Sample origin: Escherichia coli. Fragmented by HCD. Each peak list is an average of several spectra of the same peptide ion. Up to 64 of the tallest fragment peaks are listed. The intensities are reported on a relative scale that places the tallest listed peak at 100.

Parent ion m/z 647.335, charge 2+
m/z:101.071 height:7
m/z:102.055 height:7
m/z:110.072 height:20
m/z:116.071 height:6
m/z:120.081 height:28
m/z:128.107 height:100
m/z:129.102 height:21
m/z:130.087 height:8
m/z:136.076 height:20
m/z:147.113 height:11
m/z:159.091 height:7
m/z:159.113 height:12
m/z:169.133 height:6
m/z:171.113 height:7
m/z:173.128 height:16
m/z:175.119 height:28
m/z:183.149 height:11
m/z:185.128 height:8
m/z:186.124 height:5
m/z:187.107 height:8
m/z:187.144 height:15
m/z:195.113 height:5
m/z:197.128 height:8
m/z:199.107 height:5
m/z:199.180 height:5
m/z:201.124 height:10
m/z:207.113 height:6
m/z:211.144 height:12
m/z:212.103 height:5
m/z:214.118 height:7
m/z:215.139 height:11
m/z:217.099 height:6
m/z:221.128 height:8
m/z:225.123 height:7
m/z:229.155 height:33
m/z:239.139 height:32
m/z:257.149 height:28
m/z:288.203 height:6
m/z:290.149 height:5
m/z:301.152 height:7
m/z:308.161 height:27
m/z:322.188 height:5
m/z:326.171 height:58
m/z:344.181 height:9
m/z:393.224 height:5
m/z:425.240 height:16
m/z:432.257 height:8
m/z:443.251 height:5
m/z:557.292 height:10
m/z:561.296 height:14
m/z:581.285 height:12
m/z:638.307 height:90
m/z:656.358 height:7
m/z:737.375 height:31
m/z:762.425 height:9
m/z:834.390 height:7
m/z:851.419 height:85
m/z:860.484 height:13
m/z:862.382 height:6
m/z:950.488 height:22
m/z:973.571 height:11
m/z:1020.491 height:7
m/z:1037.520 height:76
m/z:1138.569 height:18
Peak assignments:
y1+ +R 175.12
y2+ +F 322.19
y3+ +A 393.22
y5+ +GM 581.29
y6+ +G 638.31
y7+ +V 737.38
y8+ +N 851.42
y9+ +V 950.49
y10+ +S 1037.52
y11+ +T 1138.57
b2+ +(ac)-IT 257.15
b3+ +S 344.18
b4+ +V 443.25
b5+ +N 557.29
b6+ +V 656.36
y8-NH3+ 834.39
y10-NH3+ 1020.49
b2-H2O+ 239.14
b3-H2O+ 326.17
b4-H2O+ 425.24
a1+ 128.11
a2+ 229.16
int SV-CO 159.11
int VN-CO 186.12
int SV 187.11
int VN 214.12
int SVN 301.15
immonium F 120.08
Rank 1: (ac)-ITSVNVGGMAFR [0.99]
Calculated mass: 1292.6547 Da; Explained intensity: 68%; Protein match: PTS system mannose-specific EIIAB component (manX, P69797); Residues: 260-271